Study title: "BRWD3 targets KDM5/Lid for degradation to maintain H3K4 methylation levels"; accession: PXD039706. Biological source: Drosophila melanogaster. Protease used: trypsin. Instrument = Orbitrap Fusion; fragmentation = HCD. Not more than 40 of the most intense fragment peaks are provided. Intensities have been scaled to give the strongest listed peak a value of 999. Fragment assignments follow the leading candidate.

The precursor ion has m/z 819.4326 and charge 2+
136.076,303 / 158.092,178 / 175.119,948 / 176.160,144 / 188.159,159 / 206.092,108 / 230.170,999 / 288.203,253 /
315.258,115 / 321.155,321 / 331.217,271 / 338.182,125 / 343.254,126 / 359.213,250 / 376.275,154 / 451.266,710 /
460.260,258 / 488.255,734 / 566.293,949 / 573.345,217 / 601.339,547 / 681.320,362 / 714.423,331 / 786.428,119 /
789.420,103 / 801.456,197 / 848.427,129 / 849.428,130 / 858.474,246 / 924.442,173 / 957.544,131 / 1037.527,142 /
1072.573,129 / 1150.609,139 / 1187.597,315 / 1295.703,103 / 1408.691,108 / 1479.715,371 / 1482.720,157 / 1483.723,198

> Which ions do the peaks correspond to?
- cleaved tag, 230.170
- y4, 566.293
- y1, 175.119
- b2, 488.255
- y3, 451.266
- b3, 601.339
- y5, 681.320
- b4, 714.423
- y2-NH3, 321.155
- b9, 1187.597
- immonium Y, 136.076
- a1, 331.217
- a2, 460.260
- b1, 359.213
- b6, 858.474
- a3, 573.345
- b5, 801.456
- y1-NH3, 158.092
- y8, 924.442
- y9, 1037.527
- y10, 1150.609
- b7, 957.544
- b8, 1072.573
- y2, 338.182

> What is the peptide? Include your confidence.
(tmt)-EEIISGVN(deam)DIYR
ID confidence: 0.99
Also possible: -

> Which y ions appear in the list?
y1, y2, y3, y4, y5, y8, y9 and y10.